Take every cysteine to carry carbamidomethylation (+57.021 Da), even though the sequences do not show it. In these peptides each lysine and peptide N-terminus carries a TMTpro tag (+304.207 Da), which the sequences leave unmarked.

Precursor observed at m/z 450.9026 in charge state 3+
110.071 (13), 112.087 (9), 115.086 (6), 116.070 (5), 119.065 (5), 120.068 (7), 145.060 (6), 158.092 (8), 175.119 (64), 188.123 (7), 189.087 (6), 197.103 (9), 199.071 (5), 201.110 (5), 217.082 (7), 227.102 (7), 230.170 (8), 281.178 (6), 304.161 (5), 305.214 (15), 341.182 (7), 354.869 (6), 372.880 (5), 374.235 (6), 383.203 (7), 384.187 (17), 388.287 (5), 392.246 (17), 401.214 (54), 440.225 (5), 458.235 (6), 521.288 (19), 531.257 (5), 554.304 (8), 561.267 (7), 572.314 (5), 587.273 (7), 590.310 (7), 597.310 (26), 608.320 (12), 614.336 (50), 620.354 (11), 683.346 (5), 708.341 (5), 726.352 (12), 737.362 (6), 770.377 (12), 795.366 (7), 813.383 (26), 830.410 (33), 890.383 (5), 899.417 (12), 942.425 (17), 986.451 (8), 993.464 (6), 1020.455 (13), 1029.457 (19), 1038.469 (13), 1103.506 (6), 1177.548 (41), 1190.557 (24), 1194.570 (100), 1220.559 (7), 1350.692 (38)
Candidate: SESEGRPER (99%)
Explained intensity: 52%
Bonds covered: 7 of 8
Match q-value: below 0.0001
From protein: Rho guanine nucleotide exchange factor TIAM1 (Tiam1, Q60610)
Protein's organism: Mus musculus
Stretches of unproven order: G5-R6
Annotated peaks: 175.12: y1, 304.16: y2, 401.21: y3, 201.11: y3 2+, 614.34: y5, 830.41: y7, 392.25: b1, 521.29: b2, 608.32: b3, 737.36: b4, 158.09: y1-NH3, 383.20: y3-H2O, 384.19: y3-NH3, 597.31: y5-NH3, 726.35: y6-NH3, 813.38: y7-NH3, 942.43: y8-NH3, 590.31: b3-H2O, 1350.69: precursor, 189.09: ES-CO internal, 199.07: ES-H2O internal, 217.08: ES internal, 227.10: PE internal, 440.23: EGRP internal, 112.09: R-NH3 immonium, 305.21: intact tag

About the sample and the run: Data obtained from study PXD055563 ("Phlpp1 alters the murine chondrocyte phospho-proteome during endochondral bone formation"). The sample was prepared from Mus musculus. Recorded for this sample: material: chondrocytes; extract: total protein (unenriched); fraction: 05. Digestion was done with trypsin. Instrument used: Orbitrap Fusion Lumos.